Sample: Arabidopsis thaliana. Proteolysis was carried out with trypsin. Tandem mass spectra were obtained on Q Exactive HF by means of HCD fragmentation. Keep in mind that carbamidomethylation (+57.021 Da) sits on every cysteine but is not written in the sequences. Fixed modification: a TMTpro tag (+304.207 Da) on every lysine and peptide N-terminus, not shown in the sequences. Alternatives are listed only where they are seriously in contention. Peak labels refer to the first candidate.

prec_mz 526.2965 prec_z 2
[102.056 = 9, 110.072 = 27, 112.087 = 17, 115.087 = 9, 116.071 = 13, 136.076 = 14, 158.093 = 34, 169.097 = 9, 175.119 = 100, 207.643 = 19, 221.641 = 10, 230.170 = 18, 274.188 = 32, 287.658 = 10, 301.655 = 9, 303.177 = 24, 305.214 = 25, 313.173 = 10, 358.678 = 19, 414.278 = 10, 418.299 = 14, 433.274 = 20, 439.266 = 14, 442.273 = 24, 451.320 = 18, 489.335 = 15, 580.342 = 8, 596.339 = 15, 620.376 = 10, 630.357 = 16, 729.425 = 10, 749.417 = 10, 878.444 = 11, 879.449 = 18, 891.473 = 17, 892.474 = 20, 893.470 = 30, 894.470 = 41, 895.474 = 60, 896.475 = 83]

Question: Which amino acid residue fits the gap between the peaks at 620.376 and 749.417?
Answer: A residue mass of 129.043, that of glutamate (E), matches the observed gap of 129.041.

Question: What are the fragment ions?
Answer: 102.06: imm(E) | 112.09: imm(R-NH3) | 158.09: y1-NH3 | 175.12: y1 | 303.18: y3 | 305.21: tag ion | 418.30: b1 | 489.34: b2 | 620.38: b3 | 749.42: b4

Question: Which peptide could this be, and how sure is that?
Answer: LAMEAGR
Est. probability: 99%

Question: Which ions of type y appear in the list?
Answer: y1 and y3.

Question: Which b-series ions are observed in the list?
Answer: b1, b2, b3 and b4.